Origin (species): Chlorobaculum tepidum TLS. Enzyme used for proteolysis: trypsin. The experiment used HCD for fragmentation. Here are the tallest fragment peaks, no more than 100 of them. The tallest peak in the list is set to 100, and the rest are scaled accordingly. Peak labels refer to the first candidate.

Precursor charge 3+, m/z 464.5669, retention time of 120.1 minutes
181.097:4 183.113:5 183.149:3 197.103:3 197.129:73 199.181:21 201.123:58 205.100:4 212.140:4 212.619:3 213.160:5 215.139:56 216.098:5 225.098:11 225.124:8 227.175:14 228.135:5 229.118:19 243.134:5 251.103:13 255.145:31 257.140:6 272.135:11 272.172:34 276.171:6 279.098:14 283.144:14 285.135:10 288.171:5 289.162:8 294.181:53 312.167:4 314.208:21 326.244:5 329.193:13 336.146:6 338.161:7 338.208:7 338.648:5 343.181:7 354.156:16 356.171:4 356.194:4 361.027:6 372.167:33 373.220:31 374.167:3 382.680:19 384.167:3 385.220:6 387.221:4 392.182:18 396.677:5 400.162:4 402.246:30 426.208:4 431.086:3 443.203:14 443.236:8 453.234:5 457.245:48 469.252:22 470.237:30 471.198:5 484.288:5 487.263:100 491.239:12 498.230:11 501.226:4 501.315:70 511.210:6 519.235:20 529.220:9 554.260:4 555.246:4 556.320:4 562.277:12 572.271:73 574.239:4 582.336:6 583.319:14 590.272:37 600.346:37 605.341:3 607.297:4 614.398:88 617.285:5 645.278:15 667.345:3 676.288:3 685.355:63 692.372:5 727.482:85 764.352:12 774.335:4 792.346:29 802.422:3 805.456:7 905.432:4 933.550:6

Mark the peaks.
272.172 = y2; 373.220 = y3; 487.263 = y4; 600.346 = y5; 802.422 = y6; 372.167 = b3; 519.235 = b4; 590.272 = b5; 792.346 = b6; 396.677 = b6^2; 905.432 = b7; 255.145 = y2-NH3; 356.194 = y3-NH3; 469.252 = y4-H2O; 470.237 = y4-NH3; 582.336 = y5-H2O; 583.319 = y5-NH3; 354.156 = b3-H2O; 501.226 = b4-H2O; 774.335 = b6-H2O; 491.239 = a4; 562.277 = a5; 764.352 = a6; 356.171 = internal-HFA; 443.203 = internal-SHFA

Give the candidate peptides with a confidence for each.
FSHFAW(ox)LNTPR, probability 90%

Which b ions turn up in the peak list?
b3, b4, b5, b6 and b7.

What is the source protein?
Thioredoxin peroxidase (CT1492, Q8KCD0), residues 80 to 90.

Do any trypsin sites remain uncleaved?
Zero missed sites.

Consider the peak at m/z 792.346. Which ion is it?
You are looking at b6 at m/z 792.346, which corresponds to the first 6 residues (FSHFAW), charge 1+.